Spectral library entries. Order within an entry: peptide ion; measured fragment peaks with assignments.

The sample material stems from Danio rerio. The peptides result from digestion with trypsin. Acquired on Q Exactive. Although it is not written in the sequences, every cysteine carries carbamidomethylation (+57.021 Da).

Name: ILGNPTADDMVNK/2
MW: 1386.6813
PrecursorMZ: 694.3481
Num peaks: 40
101.071 25
120.081 13
129.102 33 y_1-H2O
130.086 14 y_1-NH3
147.113 30 y_1
169.097 23
171.112 17
197.128 26
199.180 100 a_2
214.155 21
218.150 14
226.118 22
227.175 51 b_2
242.149 13
261.155 24 y_2
284.196 19 b_3
285.155 16 internal-LGN
294.147 15
311.207 23
339.201 18
353.218 15
385.171 15 internal-PTAD
393.215 15
424.290 13
491.266 14 y_4
495.731 29 y_9^2+
500.198 13 internal-PTADD
606.290 14 y_5
685.843 22
721.317 13 y_6
792.353 20 y_7
801.443 14
865.444 19
872.477 19
890.448 15
893.399 18 y_8
936.480 26
990.456 73 y_9
1019.482 14
1161.519 29 y_11
ID confidence: 0.99

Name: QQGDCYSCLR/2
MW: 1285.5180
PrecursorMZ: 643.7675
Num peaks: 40
101.071 11 a_1
102.055 8
110.071 9
120.081 9
129.066 11
129.102 47
130.065 9
130.086 19
136.076 43 immonium Y
147.113 34
159.092 35
166.159 10
175.119 22 y_1
187.143 10
214.086 13
215.139 8
228.195 54
239.113 8 b_2-H2O
240.097 18 b_2-NH3
248.161 13
285.180 8
298.201 100
310.176 22
416.261 25
429.296 18
448.232 8 y_3
488.208 10
499.301 26
535.263 26 y_4
634.757 37 prec-H2O^2+
698.328 20 y_5
707.379 7
718.297 13
789.336 30
857.466 7
858.352 22 y_6
947.421 15
975.415 22
1030.406 26 y_8
1111.473 7
ID confidence: 0.99

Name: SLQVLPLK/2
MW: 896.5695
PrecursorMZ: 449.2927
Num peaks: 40
68.677 11
69.071 13
70.066 26 immonium P
72.081 23 immonium V
74.061 4
83.086 6
84.045 12 immonium Q-NH3
84.081 7 immonium K-NH3
86.097 64 immonium L/I
87.056 5
88.076 4
101.071 22 immonium Q
104.053 5
110.071 5
120.081 17
125.133 12
129.102 12 y_1-H2O
130.086 7 y_1-NH3
136.076 8
147.113 20 y_1
164.082 7
173.128 100 a_2
175.119 6
183.113 4 b_2-H2O
183.149 8 internal-LP-CO
200.139 4 internal-QV-CO
201.123 29 b_2
206.102 16
211.144 9 internal-LP
228.134 6 internal-QV
260.196 6 y_2
322.187 6
329.183 4 b_3
340.228 11
341.717 5
357.249 51 y_3
470.333 11 y_4
569.402 9 y_5
680.437 10 y_6-NH3
697.460 9 y_6
ID confidence: 0.99

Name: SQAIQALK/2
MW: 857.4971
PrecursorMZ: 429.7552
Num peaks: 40
60.045 43 a_1
68.940 16
70.066 45
72.082 57
74.061 13
84.045 17 immonium Q-NH3
84.081 20 immonium K-NH3
86.097 100 immonium L/I
88.040 11
101.071 16 immonium Q
102.055 10
105.066 52
110.072 16
120.081 11
129.102 36 y_1-H2O
130.087 18 y_1-NH3
136.076 16
147.113 36 y_1
159.077 10
175.119 25
181.061 19
187.108 56
187.144 15
197.129 13
199.072 9 b_2-NH3
201.124 16
215.139 10
216.098 32 b_2
242.150 9
260.197 10 y_2
313.188 20 internal-QAI
321.203 9
330.126 10
331.234 11 y_3
336.683 8
369.224 9
384.224 15 internal-AIQA
531.290 13
643.414 23 y_6
646.317 19
ID confidence: 0.99

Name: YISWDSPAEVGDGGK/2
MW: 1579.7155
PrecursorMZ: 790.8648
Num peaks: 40
110.071 10
120.081 18
129.102 27 y_1-H2O
136.076 82 immonium Y
147.113 14 y_1
159.091 15 immonium W
173.128 8 internal-IS-CO
175.119 18
187.107 13 y_2-NH3
199.180 8
200.139 9
201.087 9 internal-AE
201.123 11 internal-IS
213.032 95
215.139 8
226.155 16
227.175 11
228.134 9
246.123 20 internal-SW-CO
249.159 100 a_2
253.093 16
261.156 20 y_3
274.118 18 internal-SW
277.154 31 b_2
346.176 8 b_3-H2O
364.187 13 b_3
389.143 10 internal-SWD
433.203 29 y_5
532.271 24 y_6
614.350 9
661.312 12 y_7
746.403 8
829.404 47 y_9
916.435 39 y_10
953.606 8
1031.462 38 y_11
1217.534 13 y_12
1257.677 8
1304.573 35 y_13
1328.702 8
ID confidence: 0.99